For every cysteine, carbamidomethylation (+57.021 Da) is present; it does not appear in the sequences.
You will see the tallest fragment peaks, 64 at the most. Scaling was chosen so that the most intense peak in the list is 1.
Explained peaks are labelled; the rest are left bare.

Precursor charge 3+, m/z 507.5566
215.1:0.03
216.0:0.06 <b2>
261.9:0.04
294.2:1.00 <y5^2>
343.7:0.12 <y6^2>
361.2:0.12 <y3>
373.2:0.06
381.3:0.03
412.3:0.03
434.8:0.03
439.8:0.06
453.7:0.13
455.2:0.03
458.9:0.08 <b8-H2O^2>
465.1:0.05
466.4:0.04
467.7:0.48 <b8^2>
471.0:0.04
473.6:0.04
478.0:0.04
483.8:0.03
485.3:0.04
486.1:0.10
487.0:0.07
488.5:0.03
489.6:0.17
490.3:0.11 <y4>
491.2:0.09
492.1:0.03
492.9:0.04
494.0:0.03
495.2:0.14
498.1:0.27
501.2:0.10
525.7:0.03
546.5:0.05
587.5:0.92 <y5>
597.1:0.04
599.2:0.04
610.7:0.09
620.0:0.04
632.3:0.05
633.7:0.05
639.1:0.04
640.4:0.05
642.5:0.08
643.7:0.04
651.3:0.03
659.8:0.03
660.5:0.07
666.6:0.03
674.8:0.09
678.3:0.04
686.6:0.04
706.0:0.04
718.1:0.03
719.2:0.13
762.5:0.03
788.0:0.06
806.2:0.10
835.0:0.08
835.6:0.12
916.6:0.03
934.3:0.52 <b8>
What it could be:
1. SKMDEDEVPEEGR [0.99]
Modified residues: none; Theoretical neutral mass: 1519.6461 Da; Explained intensity: 50%; Bond coverage: 5 of 12; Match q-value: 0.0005; Protein: Capsid protein (CLNEO_07230, A0A136WGA8); Location: 151-163; Organism: Anaerotignum neopropionicum; Precursor neutral mass: 1519.648 Da; Order taken from the database: S1-K2, M3-E7, E11-R13

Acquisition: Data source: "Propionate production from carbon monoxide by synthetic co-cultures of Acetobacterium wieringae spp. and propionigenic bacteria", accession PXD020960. The study's record names Acetobacterium wieringae and Anaerotignum neopropionicum DSM 3847. Sample conditions: strain: Acetobacterium wieringae strain JM + Anaerotignum neopropionicum DSM 3847; material: cell pellet; treatment: carbon monoxide with 20 mM acetate; medium: basal medium with 1 mM formate, 0.1 g/L yeast extract, 20 mM acetate, CO/N2/CO2 (50:30:20) headspace; time: day 15; extract: SDS lysate, in-gel trypsin digest; fraction: gel slice 3. The proteins underwent trypsin digestion. Run on LTQ Orbitrap, fragmented with CID. Fragment tolerance: 0.5 m/z.